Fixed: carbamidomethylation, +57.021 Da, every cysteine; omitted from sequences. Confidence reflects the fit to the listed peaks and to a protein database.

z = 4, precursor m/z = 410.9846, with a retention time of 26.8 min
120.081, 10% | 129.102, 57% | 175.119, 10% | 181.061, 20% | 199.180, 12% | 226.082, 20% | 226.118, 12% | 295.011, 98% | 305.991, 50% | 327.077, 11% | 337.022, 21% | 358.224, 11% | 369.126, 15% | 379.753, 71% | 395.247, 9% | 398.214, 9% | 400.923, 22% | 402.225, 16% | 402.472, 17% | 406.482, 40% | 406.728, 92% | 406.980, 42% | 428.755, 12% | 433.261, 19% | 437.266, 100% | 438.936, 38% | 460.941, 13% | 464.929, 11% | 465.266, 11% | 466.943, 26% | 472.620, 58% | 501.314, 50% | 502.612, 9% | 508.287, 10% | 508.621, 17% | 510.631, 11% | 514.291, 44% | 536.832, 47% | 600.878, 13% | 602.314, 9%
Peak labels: {"y1 +R": 175.119, "y6++": 379.753, "y7++ +D": 437.266, "y8++ +K": 501.314, "y9++ +A": 536.832, "y9+++": 358.224, "y10++ +K": 600.878, "y10+++": 400.923, "y11+++ +N": 438.936, "y12+++ +T": 472.620, "y13+++ +N": 510.631, "b2 +[-17.0265]-QN": 226.082, "y7-NH3++": 428.755, "precursor-H2O++++": 406.482, "precursor-NH3++++": 406.728, "precursor-NH3++++ M+1": 406.980}
Top candidate: [-17.0265]-QNTNKAKDSLRKVR
How sure: 0.99
Modifications: cyclisation to pyroglutamate on the N-terminus
Calculated mass: 1639.9118 Da
Mass error: -1.5 ppm
Share of listed intensity explained: 55%
Protein match: Ribosome-recycling factor, mitochondrial (MRRF, Q96E11)
Order not shown by the fragments: S9-V13

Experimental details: The origin of the sample is Homo sapiens. The digesting enzyme was trypsin. Peptides were fragmented with HCD.